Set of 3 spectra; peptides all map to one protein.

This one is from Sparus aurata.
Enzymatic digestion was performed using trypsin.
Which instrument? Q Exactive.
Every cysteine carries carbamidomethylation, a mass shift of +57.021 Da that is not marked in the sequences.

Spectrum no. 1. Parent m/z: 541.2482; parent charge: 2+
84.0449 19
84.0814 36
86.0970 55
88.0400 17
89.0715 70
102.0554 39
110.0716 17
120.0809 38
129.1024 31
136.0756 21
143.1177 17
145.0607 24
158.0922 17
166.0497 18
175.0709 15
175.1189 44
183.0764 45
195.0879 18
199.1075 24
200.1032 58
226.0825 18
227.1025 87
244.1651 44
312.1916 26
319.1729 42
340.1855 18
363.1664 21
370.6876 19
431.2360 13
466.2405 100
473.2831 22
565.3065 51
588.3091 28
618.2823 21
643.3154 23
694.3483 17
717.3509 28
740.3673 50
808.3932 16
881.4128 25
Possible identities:
  SGENEVFSGR 99%
Peaks accounted for:
175.1189 → y1
319.1729 → y3
466.2405 → y4
565.3065 → y5
694.3483 → y6
808.3932 → y7
145.0607 → b2
158.0922 → y1-NH3
84.0449 → Imm-E-H2O
102.0554 → Imm-E
120.0809 → Imm-F
Likely also present: AQYEDIANR [z=2] - b2 200.1032, b3 363.1664, y4 473.2831, y5 588.3091, y6 717.3509

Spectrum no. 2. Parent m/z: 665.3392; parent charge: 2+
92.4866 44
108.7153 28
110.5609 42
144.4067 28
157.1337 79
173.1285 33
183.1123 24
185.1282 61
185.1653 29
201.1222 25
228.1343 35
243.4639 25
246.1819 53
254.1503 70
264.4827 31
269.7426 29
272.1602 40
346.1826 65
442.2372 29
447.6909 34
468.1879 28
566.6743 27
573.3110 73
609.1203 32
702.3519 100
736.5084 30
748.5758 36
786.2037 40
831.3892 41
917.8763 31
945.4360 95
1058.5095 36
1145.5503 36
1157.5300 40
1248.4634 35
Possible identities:
  ALSLNEENLGNR 99%
Peaks accounted for:
346.1826 → y3
573.3110 → y5
702.3519 → y6
831.3892 → y7
945.4360 → y8
1145.5503 → y10
185.1282 → b2
272.1602 → b3
442.2372 → y4-NH3
254.1503 → b3-H2O
157.1337 → a2
173.1285 → internal-LS-CO
183.1123 → internal-LS-H2O
201.1222 → internal-LS
228.1343 → internal-LN

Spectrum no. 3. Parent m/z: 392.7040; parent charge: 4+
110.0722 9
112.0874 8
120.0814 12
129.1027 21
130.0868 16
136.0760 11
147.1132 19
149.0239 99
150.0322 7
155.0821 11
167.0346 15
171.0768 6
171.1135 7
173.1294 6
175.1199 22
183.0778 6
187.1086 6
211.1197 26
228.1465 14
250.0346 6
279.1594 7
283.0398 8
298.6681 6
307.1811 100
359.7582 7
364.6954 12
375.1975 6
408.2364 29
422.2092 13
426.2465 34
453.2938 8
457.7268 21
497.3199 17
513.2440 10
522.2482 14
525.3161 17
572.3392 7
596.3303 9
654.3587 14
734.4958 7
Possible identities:
  ARPTVEADDGPQRR 99%
Peaks accounted for:
175.1199 → y1
307.1811 → y5^2
364.6954 → y6^2
422.2092 → y7^2
457.7268 → y8^2
522.2482 → y9^2
228.1465 → b2
426.2465 → b4
525.3161 → b5
654.3587 → b6
596.3303 → y5-NH3
298.6681 → y5-NH3^2
513.2440 → y9-H2O^2
211.1197 → b2-NH3
408.2364 → b4-H2O
497.3199 → a5
155.0821 → internal-GP
112.0874 → Imm-R-NH3

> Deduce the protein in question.
Eukaryotic translation initiation factor 4B (EIF4B, A0A671XHA2).

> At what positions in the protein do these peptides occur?
ALSLNEENLGNR (155-166), ARPTVEADDGPQRR (207-220), SGENEVFSGR (464-473).

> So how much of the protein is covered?
They cover 36 of 647 residues (6%).